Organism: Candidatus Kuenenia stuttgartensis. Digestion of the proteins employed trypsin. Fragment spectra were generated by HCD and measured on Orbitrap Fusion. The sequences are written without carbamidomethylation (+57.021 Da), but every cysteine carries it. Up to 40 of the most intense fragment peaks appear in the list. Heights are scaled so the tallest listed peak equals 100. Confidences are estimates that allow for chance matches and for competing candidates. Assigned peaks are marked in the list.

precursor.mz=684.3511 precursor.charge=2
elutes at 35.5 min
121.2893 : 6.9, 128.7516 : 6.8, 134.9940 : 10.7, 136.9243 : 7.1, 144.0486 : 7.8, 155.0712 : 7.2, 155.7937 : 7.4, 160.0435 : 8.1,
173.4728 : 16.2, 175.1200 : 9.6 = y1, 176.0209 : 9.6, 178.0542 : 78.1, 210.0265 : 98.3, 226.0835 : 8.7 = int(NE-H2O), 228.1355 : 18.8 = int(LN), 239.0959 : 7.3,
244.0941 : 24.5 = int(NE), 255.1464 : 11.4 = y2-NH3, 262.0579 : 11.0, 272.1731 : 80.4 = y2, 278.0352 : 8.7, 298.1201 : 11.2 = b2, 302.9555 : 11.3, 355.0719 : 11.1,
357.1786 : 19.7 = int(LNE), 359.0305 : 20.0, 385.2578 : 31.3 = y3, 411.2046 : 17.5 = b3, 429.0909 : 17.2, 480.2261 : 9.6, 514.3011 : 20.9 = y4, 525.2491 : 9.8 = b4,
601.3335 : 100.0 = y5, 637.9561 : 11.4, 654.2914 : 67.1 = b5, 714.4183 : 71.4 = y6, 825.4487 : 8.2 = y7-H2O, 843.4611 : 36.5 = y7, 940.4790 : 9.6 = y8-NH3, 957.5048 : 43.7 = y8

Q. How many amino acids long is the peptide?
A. It contains 11 residues.

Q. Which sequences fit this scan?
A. [Gln->pyro-Glu]-QWLNELSEIPR
Estimated confidence: confident, 99%

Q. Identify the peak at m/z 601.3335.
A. m/z 601.3335 represents y5, namely the last 5 residues (SEIPR), charge 1+.